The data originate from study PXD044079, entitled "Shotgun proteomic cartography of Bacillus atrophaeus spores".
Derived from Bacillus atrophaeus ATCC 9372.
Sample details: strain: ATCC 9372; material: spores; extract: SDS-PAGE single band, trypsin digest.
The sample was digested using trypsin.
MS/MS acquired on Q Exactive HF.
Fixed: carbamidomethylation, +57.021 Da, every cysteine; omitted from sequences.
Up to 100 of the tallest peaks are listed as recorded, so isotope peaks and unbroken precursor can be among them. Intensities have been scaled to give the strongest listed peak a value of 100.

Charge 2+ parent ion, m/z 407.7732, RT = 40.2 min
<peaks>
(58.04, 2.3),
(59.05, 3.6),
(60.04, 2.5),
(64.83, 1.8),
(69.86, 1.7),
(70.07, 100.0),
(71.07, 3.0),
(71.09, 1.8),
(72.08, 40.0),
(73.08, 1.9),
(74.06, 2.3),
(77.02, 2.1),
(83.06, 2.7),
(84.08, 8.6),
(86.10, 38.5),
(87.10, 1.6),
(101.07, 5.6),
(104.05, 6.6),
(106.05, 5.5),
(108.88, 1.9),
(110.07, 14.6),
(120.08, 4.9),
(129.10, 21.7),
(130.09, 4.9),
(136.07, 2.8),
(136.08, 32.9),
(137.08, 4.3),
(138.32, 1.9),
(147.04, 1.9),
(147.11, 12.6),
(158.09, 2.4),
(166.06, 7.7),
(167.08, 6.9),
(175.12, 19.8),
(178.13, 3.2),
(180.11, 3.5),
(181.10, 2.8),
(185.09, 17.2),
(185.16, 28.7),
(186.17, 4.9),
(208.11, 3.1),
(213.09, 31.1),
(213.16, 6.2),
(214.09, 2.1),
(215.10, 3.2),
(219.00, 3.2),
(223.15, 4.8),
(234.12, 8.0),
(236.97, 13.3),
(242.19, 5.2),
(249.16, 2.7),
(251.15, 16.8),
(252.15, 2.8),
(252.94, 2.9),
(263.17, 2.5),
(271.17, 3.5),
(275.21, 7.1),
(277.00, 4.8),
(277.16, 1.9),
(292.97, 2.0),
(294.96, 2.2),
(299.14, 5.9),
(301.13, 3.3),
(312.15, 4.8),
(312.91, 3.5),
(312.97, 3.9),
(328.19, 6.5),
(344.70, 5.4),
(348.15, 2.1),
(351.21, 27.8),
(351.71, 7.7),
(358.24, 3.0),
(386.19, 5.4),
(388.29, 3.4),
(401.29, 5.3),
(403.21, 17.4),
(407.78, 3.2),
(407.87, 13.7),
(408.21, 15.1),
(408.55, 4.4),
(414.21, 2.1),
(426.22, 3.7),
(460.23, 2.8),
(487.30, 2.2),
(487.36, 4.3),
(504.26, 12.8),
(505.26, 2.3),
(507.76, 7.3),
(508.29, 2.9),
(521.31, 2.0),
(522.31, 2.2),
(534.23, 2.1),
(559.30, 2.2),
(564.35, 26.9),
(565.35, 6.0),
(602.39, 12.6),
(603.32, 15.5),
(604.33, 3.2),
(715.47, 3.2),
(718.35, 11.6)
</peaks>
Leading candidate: VLDVLKK (firm, 99%)
Modified residues: none
Precursor mass error: -0.7 ppm
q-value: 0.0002
Protein: Exported N-acetylmuramic acid deacetylase (BATR1942_01595, A0ABN3Z9E0)
Residues: 84-90
Species: Bacillus atrophaeus
Neutral mass: 813.532 Da
Stretches of unproven order: none
Fragment ions:
- 72.08: imm. V
- 86.10: imm. L/I
- 185.16: a2
- 129.10: y1-H2O
- 147.11: y1
- 602.39: y5
- 84.08: imm. K-NH3
- 275.21: y2
- 328.19: b3
- 213.16: b2
- 186.17: a2+i
- 130.09: y1-NH3
- 487.36: y4
- 388.29: y3
- 407.78: precursor(2+)
- 715.47: y6
- 358.24: y6(2+)
- 73.08: imm. V+i
- 87.10: imm. L/I+i